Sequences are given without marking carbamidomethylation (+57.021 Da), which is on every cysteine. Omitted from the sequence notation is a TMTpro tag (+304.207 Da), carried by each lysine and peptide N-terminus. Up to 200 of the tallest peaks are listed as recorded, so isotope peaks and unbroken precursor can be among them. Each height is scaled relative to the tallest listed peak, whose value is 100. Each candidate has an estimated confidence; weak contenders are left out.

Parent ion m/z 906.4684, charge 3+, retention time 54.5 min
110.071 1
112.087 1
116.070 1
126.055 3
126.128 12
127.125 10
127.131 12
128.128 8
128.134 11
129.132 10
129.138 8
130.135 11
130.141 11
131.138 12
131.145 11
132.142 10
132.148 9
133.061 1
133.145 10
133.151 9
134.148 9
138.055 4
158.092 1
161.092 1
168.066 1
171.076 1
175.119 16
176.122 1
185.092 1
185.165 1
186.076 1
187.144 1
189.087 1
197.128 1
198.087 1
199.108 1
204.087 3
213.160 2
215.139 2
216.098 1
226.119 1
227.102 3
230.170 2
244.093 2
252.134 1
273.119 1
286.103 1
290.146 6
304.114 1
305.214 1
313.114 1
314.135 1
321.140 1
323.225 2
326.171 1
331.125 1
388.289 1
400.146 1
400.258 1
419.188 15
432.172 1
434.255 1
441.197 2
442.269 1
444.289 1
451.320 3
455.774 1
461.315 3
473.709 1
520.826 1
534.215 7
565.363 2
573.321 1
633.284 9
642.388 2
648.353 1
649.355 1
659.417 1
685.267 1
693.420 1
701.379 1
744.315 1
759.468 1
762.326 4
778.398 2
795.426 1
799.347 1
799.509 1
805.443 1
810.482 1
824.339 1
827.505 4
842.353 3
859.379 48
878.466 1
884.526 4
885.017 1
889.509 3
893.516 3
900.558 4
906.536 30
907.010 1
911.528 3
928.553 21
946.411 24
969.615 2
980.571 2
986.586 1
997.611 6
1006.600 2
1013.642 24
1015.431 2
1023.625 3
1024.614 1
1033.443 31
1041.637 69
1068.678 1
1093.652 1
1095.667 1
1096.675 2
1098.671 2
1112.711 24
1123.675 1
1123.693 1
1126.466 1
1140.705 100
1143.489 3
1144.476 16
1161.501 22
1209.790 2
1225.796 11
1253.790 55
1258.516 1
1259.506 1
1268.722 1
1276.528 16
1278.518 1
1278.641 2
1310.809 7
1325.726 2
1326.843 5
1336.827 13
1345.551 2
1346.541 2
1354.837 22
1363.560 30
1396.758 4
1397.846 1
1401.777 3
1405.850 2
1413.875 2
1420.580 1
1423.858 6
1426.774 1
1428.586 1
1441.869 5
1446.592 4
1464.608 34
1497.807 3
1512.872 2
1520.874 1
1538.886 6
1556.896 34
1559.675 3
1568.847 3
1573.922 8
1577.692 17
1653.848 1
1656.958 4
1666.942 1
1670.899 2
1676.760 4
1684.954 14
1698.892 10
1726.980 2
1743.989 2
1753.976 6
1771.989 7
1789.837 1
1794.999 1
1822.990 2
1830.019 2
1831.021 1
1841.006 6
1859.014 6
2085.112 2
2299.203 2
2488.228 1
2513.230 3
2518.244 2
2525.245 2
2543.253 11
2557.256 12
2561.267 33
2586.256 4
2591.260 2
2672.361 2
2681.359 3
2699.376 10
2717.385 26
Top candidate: RPTPATLVLTSDQSSPEVDEDR
Certainty: near certain
Modifications: only the fixed ones
Chemical formula: C108[13C]7H190N30[15N]2O43
Bonds covered: 19 of 21
Protein: Protein phosphatase 1 regulatory subunit 1A (Ppp1r1a, P19103)
Taxon: Rattus norvegicus
Precursor neutral mass: 2716.383 Da
Order taken from the database: P2-T3, P4-A5
Fragment matches:
175.119 y1
290.146 y2
419.188 y3
534.215 y4
633.284 y5
762.326 y6
859.379 y7
946.411 y8
473.709 y8^2
1033.443 y9
1161.501 y10
1276.528 y11
1363.560 y12
1464.608 y13
1577.692 y14
1676.760 y15
1789.837 y16
461.315 b1
659.417 b3
827.505 b5
928.553 b6
1041.637 b7
1140.705 b8
1253.790 b9
1354.837 b10
1441.869 b11
1556.896 b12
1684.954 b13
1771.989 b14
1859.014 b15
2085.112 b17
2299.203 b19
158.092 y1-NH3
273.119 y2-NH3
744.315 y6-H2O
842.353 y7-NH3
1015.431 y9-H2O
1143.489 y10-H2O
1144.476 y10-NH3
1258.516 y11-H2O
1259.506 y11-NH3
1345.551 y12-H2O
1346.541 y12-NH3
1446.592 y13-H2O
1559.675 y14-H2O
642.388 b3-NH3
810.482 b5-NH3
911.528 b6-NH3
455.774 b6-H2O^2
1023.625 b7-H2O
1024.614 b7-NH3
1123.675 b8-NH3
1336.827 b10-H2O
1423.858 b11-H2O
1538.886 b12-H2O
1666.942 b13-H2O
1753.976 b14-H2O
1841.006 b15-H2O
799.509 a5
900.558 a6
1013.642 a7
1112.711 a8
1225.796 a9
1326.843 a10
1413.875 a11
1656.958 a13
1743.989 a14
1831.021 a15
2717.385 precursor
161.092 int TS-CO
171.076 int TS-H2O
185.092 int SP
185.165 int LV-CO
187.144 int TL-CO
189.087 int TS
197.128 int TL-H2O
198.087 int QS-H2O
199.108 int PT
213.160 int LV
215.139 int TL
216.098 int QS
227.102 int PE
244.093 int DQ
286.103 int TSD-H2O
304.114 int TSD
313.114 int SDQ-H2O
314.135 int SPE
326.171 int PEV
331.125 int SDQ
432.172 int TSDQ
441.197 int PEVD
685.267 int PEVDED
112.087 R-NH3 immonium
305.214 tag ion
126.128 tag reporter
127.125 tag reporter
127.131 tag reporter
128.128 tag reporter
128.134 tag reporter
129.132 tag reporter
129.138 tag reporter
130.135 tag reporter
130.141 tag reporter
131.138 tag reporter
131.145 tag reporter
132.142 tag reporter
132.148 tag reporter
133.145 tag reporter
133.151 tag reporter
134.148 tag reporter
176.122 y1 M+1

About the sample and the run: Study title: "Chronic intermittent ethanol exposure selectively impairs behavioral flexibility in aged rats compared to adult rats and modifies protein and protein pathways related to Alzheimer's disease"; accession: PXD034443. Source organism: Rattus norvegicus. Conditions of this sample: material: hippocampus; time: young adult (8 weeks old at start); tmt mix: ethanol gavage and water gavage rats; fraction: 18. The digesting enzyme was trypsin. Instrument of acquisition: Q Exactive HF.